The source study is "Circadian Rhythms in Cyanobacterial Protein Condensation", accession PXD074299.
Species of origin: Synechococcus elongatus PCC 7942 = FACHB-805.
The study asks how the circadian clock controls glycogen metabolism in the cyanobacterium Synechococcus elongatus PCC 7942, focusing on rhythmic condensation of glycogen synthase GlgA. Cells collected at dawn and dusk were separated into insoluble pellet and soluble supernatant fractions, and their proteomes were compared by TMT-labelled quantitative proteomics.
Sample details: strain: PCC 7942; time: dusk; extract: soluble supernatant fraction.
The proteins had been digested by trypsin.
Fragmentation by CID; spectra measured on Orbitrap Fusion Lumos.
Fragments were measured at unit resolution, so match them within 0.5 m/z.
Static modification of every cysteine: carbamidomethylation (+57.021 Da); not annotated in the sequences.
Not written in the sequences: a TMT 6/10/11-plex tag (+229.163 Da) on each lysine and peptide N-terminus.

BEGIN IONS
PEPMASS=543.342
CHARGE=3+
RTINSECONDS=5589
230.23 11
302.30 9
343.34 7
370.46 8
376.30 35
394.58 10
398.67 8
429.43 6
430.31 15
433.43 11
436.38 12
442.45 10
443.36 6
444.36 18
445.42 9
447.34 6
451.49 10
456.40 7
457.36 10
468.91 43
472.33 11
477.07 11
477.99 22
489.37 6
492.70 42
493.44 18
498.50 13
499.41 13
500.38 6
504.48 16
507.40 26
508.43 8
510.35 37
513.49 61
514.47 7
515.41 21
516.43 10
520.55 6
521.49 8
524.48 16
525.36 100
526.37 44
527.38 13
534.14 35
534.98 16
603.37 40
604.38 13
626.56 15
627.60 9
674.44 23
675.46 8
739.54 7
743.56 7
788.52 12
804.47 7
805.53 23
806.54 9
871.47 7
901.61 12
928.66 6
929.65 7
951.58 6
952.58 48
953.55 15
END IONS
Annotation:
- 603.37: y5
- 302.30: y5^2
- 674.44: y6 +A
- 626.56: b4
- 739.54: b5 +I
- 442.45: b7^2 +GS
- 477.99: b8^2 +A
- 376.30: y3-NH3
- 489.37: y4-NH3
- 433.43: b7-H2O^2
- 468.91: b8-H2O^2
- 504.48: b9-H2O^2
- 513.49: b3 or b9^2
- 604.38: y5 isotope
- 675.46: y6 isotope
Best match: AVLLIGSAAPLFAR
Probability: 0.90
Other possibilities: none found
Chemical formula: C74[13C]4H131N18[15N]O18
Calculated monoisotopic mass: 1627.0024 Da
Share of listed intensity explained: 29%
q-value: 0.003
Species: Synechococcus elongatus
Neutral mass: 1627.004 Da
Order not shown by the fragments: A1-L4, G6-S7, P10-R14